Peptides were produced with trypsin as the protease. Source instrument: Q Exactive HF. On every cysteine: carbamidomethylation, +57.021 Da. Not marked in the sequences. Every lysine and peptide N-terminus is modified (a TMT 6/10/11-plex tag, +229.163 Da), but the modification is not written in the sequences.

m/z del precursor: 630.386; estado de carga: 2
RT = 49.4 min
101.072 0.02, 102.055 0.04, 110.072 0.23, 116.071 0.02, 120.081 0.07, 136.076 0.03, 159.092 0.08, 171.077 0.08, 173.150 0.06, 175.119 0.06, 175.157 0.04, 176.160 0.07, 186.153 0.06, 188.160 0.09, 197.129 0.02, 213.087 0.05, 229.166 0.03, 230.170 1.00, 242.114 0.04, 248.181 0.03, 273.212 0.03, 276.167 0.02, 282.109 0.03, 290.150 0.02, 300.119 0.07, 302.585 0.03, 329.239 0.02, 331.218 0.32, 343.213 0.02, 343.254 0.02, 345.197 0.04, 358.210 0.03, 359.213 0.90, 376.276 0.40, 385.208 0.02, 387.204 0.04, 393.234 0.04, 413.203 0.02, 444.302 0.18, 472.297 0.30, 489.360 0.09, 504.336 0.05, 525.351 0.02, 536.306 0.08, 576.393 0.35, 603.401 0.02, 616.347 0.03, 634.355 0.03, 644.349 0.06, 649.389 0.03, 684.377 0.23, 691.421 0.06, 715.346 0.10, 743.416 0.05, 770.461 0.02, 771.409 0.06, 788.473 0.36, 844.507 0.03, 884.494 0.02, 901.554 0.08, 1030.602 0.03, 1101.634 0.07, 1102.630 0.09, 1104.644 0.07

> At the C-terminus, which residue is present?
That is lysine (K).

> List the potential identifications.
1) ELPDSLK: 99%

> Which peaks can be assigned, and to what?
102.055 -> imm. E; 213.087 -> internal PD; 230.170 -> whole tag; 282.109 -> internal PDS-H2O; 300.119 -> internal PDS; 331.218 -> a1; 359.213 -> b1; 376.276 -> y1; 413.203 -> internal LPDS; 444.302 -> a2; 472.297 -> b2; 489.360 -> y2; 576.393 -> y3; 684.377 -> b4; 691.421 -> y4; 743.416 -> a5; 770.461 -> y5-H2O; 771.409 -> b5; 788.473 -> y5; 884.494 -> b6; 901.554 -> y6

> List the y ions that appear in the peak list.
y1, y2, y3, y4, y5 and y6.